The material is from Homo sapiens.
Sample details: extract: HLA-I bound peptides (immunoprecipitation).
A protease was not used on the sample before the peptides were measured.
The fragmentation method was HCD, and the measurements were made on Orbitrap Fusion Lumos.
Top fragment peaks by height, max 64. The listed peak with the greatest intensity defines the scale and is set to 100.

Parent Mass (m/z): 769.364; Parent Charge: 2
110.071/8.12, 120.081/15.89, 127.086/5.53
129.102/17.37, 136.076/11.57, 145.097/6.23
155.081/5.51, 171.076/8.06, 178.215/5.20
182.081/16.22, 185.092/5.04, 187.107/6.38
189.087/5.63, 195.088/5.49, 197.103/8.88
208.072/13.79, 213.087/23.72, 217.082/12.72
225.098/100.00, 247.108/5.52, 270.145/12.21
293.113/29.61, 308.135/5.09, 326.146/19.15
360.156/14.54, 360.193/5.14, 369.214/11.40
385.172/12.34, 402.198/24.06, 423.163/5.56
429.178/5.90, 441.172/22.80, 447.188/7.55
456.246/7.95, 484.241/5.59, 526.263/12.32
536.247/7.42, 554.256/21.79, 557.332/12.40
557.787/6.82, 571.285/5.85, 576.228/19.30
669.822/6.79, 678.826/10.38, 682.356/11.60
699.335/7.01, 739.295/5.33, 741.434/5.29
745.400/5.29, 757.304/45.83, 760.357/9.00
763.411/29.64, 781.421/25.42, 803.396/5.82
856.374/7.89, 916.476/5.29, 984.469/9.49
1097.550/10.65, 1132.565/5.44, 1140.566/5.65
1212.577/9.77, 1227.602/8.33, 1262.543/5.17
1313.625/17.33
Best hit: SHTDIKVPDFSEY
Assignment confidence: confident, 99%
PTMs: none | Calculated mass: 1536.7096 Da | Explained intensity: 72% | Stretches of unproven order: S1-H2, P8-F10
Peak identities: 110.071 = immonium H, 120.081 = immonium F, 136.076 = immonium Y, 182.081 = y1, 185.092 = internal PD-CO, 189.087 = internal TD-CO, 197.103 = a2, 213.087 = internal PD, 217.082 = internal TD, 225.098 = b2, 293.113 = y2-H2O, 308.135 = b3-H2O, 326.146 = b3, 360.156 = internal PDF, 423.163 = b4-H2O, 441.172 = b4, 447.188 = internal PDFS, 526.263 = a5, 536.247 = b5-H2O, 554.256 = b5, 576.228 = internal PDFSE, 669.822 = b12-H2O^2, 678.826 = b12^2, 682.356 = b6, 739.295 = y6-H2O, 757.304 = y6, 760.357 = prec-H2O^2, 763.411 = b7-H2O, 781.421 = b7, 856.374 = y7, 984.469 = y8, 1097.550 = y9, 1140.566 = b10, 1212.577 = y10, 1227.602 = b11, 1313.625 = y11